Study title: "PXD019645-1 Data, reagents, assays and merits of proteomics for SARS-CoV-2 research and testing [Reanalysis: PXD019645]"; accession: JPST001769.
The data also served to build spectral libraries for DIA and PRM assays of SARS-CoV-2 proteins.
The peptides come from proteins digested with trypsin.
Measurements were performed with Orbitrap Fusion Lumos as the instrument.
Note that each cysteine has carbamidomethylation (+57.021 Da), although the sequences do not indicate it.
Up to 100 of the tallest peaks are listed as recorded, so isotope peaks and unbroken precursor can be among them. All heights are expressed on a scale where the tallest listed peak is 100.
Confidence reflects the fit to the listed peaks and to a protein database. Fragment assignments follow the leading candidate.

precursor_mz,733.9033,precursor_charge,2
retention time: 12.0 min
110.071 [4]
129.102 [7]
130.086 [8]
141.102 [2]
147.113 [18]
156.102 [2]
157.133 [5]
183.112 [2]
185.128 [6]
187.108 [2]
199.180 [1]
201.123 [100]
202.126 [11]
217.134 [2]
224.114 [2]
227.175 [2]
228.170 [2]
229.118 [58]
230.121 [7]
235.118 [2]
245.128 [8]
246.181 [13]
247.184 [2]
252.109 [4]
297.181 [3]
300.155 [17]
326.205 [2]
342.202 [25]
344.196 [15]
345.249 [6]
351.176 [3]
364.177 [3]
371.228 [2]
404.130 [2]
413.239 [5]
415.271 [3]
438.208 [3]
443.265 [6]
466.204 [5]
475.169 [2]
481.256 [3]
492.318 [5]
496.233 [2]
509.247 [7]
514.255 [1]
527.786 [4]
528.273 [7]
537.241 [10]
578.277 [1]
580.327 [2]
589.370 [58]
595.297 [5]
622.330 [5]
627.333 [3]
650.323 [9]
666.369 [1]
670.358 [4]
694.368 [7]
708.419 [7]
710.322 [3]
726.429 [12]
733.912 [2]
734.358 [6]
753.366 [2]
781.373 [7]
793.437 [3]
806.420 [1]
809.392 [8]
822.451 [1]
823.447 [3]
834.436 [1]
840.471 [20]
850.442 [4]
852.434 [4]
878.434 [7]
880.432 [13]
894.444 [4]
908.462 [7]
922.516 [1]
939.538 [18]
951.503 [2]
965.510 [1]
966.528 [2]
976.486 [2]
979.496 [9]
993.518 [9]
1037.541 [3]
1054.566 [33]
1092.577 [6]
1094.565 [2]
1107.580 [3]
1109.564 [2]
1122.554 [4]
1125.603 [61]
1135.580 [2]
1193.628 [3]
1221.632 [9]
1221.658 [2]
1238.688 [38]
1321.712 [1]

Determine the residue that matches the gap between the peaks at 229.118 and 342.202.
Taking the difference yields 113.084, in agreement with leucine or isoleucine (L/I), residue mass 113.084.

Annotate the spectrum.
147.113 → y1+
246.181 → y2+
345.249 → y3+
492.318 → y4+
589.370 → y5+
726.429 → y6+
840.471 → y7+
939.538 → y8+
1054.566 → y9+
527.786 → y9++
1125.603 → y10+
1238.688 → y11+
229.118 → b2+
342.202 → b3+
413.239 → b4+
627.333 → b6+
878.434 → b8+
1122.554 → b10+
1221.632 → b11+
129.102 → y1-H2O+
130.086 → y1-NH3+
228.170 → y2-H2O+
823.447 → y7-NH3+
922.516 → y8-NH3+
1037.541 → y9-NH3+
1221.658 → y11-NH3+
201.123 → a2+
850.442 → a8+
1094.565 → a10+
1193.628 → a11+
157.133 → LA-CO internal
185.128 → LA internal
199.180 → IL-CO internal
217.134 → PF-CO internal
224.114 → NH-CO internal
227.175 → IL internal
235.118 → HP internal
245.128 → PF internal
252.109 → NH internal
300.155 → LAD internal
344.196 → PFV internal
351.176 → VNH internal
443.265 → PFVV internal
466.204 → DVNH internal
481.256 → HPFV internal
496.233 → NHPF internal
110.071 → imm H
202.126 → a2+ iso1
230.121 → b2+ iso1
247.184 → y2+ iso1

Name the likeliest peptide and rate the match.
* DILADVNHPFVVK	almost certain, 99%

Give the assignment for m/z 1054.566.
The ion observed at m/z 1054.566 is y9+. It represents the last 9 residues (DVNHPFVVK), charge 1+.